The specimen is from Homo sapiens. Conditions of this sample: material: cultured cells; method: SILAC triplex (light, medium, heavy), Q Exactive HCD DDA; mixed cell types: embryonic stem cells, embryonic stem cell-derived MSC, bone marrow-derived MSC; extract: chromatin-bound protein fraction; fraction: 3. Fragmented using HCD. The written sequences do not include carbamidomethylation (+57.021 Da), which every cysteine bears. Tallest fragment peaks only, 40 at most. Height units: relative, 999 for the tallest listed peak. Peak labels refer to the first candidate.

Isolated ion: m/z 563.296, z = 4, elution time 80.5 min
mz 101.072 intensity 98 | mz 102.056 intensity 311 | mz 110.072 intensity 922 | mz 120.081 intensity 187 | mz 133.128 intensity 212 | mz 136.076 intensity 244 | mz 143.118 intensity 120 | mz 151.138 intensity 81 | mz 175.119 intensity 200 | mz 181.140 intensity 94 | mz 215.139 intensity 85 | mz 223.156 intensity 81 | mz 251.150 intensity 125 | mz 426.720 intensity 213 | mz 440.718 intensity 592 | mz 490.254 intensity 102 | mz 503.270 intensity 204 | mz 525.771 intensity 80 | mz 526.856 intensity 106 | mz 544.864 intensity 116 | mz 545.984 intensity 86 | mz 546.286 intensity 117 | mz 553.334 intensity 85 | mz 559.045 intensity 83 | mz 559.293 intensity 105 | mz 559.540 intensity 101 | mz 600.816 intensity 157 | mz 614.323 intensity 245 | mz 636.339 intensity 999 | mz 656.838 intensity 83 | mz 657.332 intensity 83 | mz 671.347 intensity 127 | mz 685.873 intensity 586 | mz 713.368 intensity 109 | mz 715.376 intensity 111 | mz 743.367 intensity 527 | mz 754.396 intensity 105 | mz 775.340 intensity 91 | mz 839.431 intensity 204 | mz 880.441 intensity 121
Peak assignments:
175.119: y_1
600.816: y_10^2
636.339: y_11^2
685.873: y_12^2
754.396: y_13^2
503.270: y_13^3
546.286: y_14^3
614.323: b_5
743.367: b_6
880.441: b_7
440.718: b_7^2
490.254: b_8^2
525.771: b_9^2
715.376: a_6
559.045: precursor-NH3^4
101.072: imm. Q
102.056: imm. E
110.072: imm. H
559.293: precursor-NH3^4 13C
559.540: precursor-NH3^4 13C2
Candidate: RSLQEEHVAVAQLREEAER, probability 0.90
Modified residues: none
Molecular formula: C93H156N32O33
Monoisotopic mass: 2249.1513 Da
Matched intensity: 69%
From protein: Plectin (PLEC, Q15149)
Protein positions: 1731-1749
Observed mass: 2249.155 Da
Order taken from the database: R1-E5, V10-E18